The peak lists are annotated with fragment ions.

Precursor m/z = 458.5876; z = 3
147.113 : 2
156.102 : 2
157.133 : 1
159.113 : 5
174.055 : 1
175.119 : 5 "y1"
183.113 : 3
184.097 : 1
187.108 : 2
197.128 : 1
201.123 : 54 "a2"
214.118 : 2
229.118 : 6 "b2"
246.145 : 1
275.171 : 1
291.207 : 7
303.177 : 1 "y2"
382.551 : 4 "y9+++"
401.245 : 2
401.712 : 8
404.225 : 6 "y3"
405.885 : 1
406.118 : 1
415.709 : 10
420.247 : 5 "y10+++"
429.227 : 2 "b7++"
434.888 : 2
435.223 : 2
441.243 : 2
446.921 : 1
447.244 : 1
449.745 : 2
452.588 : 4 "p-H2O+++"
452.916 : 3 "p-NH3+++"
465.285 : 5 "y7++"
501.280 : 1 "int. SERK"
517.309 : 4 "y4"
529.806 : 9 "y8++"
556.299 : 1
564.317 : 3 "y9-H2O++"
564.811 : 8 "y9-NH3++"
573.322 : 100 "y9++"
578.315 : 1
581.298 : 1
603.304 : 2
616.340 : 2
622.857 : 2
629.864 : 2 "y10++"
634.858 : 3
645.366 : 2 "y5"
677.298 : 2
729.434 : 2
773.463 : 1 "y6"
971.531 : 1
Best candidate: DLSERKQITQR (very high)
Modified residues: none; Source protein: Multiple C2 and transmembrane domain-containing protein 2 (MCTP2, Q6DN12); Position in protein: 485-495; Species: Homo sapiens; Order not fixed by the main ion series: none

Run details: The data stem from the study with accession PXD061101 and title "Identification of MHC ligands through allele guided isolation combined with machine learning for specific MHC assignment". Organism(s): Homo sapiens. The sample: strain: LP-1; material: cell line MHC class I immunopeptides; extract: 50% acetonitrile C18 elution. The workflow contained no protease digestion step. MS2 spectra: HCD, acquired on Q Exactive.